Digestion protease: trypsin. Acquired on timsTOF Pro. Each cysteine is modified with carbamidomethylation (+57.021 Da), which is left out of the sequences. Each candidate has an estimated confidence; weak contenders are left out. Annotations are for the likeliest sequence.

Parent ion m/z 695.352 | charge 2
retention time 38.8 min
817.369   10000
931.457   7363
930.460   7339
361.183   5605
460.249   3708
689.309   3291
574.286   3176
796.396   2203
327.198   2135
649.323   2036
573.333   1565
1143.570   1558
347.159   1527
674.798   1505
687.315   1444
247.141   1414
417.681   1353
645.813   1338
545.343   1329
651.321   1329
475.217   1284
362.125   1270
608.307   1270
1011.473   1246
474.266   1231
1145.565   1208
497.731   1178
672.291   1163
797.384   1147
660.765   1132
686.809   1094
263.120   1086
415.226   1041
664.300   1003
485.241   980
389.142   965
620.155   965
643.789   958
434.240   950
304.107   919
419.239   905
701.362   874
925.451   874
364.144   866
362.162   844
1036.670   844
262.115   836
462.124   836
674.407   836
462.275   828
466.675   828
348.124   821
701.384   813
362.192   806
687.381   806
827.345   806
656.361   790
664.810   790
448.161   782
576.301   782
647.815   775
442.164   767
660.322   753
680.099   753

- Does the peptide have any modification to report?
  Nope.

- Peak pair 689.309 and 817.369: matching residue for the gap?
  A residue mass of 128.059, that of glutamine (Q), matches the observed gap of 128.060.

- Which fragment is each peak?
  - y3, 347.159
- y4, 475.217
- y5, 574.286
- y6, 689.309
- y7, 817.369
- y8, 930.460
- y10, 1143.570
- y11(2+), 645.813
- b2, 247.141
- b3, 361.183
- b4, 460.249
- b5, 573.333
- b6, 701.384
- y6-NH3, 672.291
- int. FN, 262.115
- int. NVI, 327.198
- int. FNVI, 474.266
- y8 iso1, 931.457

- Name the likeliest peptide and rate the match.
  VFNVIQDVQGDR (0.99)

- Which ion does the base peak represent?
  For m/z 817.369, the assignment is y7: the last 7 residues (QDVQGDR), charge 1+.

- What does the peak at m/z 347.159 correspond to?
  The peak at m/z 347.159 belongs to y3, i.e. the last 3 residues (GDR), charge 1+.

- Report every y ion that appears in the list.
  y3, y4, y5, y6, y7, y8, y10 and y11.

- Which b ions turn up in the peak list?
  b2, b3, b4, b5 and b6.